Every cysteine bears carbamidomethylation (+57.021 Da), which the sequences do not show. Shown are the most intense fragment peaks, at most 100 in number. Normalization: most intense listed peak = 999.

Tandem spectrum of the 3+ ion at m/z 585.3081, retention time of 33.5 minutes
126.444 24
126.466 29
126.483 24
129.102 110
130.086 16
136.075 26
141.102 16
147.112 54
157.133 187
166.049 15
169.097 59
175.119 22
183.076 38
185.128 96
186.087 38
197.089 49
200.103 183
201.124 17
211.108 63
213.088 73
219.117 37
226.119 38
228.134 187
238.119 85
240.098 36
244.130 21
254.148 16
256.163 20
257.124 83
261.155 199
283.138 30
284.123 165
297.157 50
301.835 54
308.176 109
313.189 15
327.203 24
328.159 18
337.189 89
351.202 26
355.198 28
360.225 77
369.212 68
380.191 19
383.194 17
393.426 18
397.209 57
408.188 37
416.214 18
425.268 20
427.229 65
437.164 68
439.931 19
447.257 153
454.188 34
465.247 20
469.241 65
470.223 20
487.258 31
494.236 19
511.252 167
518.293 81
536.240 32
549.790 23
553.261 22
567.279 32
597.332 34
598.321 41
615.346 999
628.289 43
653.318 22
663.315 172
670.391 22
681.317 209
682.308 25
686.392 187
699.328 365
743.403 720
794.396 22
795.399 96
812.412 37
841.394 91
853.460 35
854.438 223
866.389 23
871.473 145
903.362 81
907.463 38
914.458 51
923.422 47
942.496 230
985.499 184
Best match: VQSTPDAIAQGAPASVNK [0.99]
Mods: none; Precursor mass error: +1.1 ppm; Intensity explained: 68%; Bonds covered: 12 of 17; Measured neutral mass: 1752.902 Da
Annotated peaks: 129.102 y1-H2O; 130.086 y1-NH3; 141.102 int(AP-CO); 147.112 y1; 157.133 int(AI-CO); 169.097 int(AP); 185.128 int(AI); 186.087 int(QG); 200.103 int(AQ); 211.108 b2-NH3; 213.088 int(PD); 226.119 int(GAP); 228.134 b2; 244.130 y2-NH3; 256.163 int(AIA); 257.124 int(AQG); 261.155 y2; 284.123 int(PDA); 297.157 b3-H2O; 308.176 y6^2; 313.189 int(IAQ); 328.159 int(AQGA); 355.198 int(PASV); 360.225 y3; 397.209 int(PDAI); 416.214 b4; 427.229 y9-H2O^2; 447.257 y4; 469.241 int(PASVN); 518.293 y5; 597.332 y6-H2O; 598.321 y6-NH3; 615.346 y6; 628.289 b6; 681.317 b7-H2O; 682.308 b7-NH3; 699.328 b7; 743.403 y8; 794.396 b8-H2O; 812.412 b8; 853.460 y9-H2O; 854.438 y9-NH3; 942.496 y10

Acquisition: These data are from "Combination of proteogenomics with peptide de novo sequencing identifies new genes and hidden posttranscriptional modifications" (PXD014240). Sample organism: Sordaria macrospora. Conditions of this sample: strain: R19027 (wild type); genotype: wild type; genome: PRJNA391581; material: mycelium; time: 7 days; medium: BMM liquid medium; method: trypsin digestion, pH 8. enzyme=trypsin.